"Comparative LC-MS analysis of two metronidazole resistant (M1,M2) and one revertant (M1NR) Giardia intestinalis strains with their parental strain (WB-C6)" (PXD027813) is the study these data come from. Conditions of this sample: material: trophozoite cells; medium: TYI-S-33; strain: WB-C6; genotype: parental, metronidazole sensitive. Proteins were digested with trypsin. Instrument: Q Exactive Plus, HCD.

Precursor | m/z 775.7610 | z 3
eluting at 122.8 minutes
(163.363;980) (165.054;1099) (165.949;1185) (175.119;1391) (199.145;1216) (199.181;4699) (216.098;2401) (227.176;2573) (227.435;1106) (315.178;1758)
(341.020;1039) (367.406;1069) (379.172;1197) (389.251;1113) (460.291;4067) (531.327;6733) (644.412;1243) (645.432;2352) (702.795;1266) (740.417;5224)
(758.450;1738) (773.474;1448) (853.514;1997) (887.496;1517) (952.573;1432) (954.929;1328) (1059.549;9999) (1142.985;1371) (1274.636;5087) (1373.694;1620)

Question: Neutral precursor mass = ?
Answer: With 1.00728 as the proton mass, (m/z − 1.00728) × 3 = 2324.261 Da.

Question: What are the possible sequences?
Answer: {"ILEGLVDIVVSQGDENLAATLR": "confident, 99%"}

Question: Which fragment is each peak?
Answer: 175.119 y(1), 389.251 y(3), 460.291 y(4), 531.327 y(5), 644.412 y(6), 758.450 y(7), 887.496 y(8), 1059.549 y(10), 1274.636 y(12), 1373.694 y(13), 227.176 b(2), 740.417 b(7), 853.514 b(8), 952.573 b(9), 199.181 a(2), 199.145 internal VV, 216.098 internal SQ

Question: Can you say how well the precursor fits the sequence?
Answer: A theoretical m/z of 775.7602 puts the error at +1.0 ppm.